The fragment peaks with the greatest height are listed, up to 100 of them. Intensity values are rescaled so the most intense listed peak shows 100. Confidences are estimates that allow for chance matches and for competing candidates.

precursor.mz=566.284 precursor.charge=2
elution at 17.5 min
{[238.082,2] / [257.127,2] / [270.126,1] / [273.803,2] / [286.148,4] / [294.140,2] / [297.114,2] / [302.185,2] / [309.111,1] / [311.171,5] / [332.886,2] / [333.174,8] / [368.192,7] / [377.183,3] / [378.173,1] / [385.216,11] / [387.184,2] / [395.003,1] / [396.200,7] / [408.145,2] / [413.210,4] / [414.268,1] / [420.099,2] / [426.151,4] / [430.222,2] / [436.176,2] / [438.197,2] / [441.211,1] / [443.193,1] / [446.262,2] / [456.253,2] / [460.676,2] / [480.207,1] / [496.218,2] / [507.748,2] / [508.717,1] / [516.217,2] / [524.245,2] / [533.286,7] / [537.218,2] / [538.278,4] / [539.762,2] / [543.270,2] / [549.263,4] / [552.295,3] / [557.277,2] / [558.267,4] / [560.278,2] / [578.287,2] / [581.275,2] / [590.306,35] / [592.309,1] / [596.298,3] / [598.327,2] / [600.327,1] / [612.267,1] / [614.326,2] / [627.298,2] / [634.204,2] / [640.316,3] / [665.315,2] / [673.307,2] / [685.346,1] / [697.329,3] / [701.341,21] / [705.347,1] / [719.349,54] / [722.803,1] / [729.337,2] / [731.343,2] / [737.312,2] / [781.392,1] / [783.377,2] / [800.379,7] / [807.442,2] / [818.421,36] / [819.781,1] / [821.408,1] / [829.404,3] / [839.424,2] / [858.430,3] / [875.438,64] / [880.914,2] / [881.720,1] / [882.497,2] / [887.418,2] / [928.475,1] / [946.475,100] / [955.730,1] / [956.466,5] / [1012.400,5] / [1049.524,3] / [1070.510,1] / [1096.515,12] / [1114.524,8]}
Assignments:
  333.174 y3
  446.262 y4
  533.286 y5
  590.306 y6
  719.349 y7
  818.421 y8
  875.438 y9
  946.475 y10
  413.210 b5
  701.341 y7-H2O
  928.475 y10-H2O
  297.114 b4-NH3
  524.245 b6-H2O
  385.216 a5
  557.277 parent-H2O 2+
  387.184 internal EGSL
ID: GQAGVEGSLADK - 0.99
Modified residues: none
Monoisotopic mass: 1130.5568 Da
Bonds covered: 8 of 11
Precursor neutral mass: 1130.553 Da
Order taken from the database: G1-Q2, A10-K12

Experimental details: Protein digestion was performed with trypsin. Spectra were acquired on timsTOF Pro.